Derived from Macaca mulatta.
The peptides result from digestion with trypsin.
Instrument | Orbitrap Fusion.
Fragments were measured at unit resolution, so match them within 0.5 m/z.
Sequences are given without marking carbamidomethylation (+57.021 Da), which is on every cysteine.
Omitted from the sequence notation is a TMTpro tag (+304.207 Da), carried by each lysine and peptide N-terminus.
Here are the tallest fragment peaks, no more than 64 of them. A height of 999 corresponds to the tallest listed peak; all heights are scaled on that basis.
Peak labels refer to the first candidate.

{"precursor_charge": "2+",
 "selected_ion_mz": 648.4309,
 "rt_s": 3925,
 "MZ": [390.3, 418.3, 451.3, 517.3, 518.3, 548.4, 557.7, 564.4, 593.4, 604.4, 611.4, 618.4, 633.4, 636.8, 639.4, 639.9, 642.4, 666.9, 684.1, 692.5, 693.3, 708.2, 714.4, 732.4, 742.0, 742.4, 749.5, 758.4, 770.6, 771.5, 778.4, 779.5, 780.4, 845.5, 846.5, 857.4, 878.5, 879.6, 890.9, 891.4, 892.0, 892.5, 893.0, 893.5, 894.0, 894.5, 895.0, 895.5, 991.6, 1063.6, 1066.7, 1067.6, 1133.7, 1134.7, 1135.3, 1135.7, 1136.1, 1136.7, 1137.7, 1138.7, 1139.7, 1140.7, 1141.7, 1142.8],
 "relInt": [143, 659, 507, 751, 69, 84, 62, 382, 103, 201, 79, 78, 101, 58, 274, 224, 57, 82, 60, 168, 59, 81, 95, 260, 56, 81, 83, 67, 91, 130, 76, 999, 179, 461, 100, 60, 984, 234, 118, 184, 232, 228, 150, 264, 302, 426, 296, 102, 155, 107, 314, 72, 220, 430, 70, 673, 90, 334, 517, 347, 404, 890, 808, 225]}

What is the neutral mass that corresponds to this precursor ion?
(m/z − 1.00728) × 2 = 1294.847 Da.

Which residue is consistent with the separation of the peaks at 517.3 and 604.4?
The observed gap, 87.1, agrees with the residue mass of serine (S), 87.0.

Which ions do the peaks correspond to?
y1 (451.3), y2 (564.4), y4 (692.5), y5 (779.5), y5++ (390.3), y6 (892.5), b2 (517.3), b3 (604.4), b5 (732.4), b6 (845.5), y3-NH3 (618.4), b5-H2O (714.4), a4 (633.4), prec-H2O++ (639.4), b2 iso1 (518.3), y4 iso1 (693.3), y5 iso1 (780.4), b6 iso1 (846.5)

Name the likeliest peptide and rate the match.
- VLSGALK, 95%

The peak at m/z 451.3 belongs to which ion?
mz=451.3; ion=y1; description=the last residue (K), charge 1+

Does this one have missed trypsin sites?
Count: 0.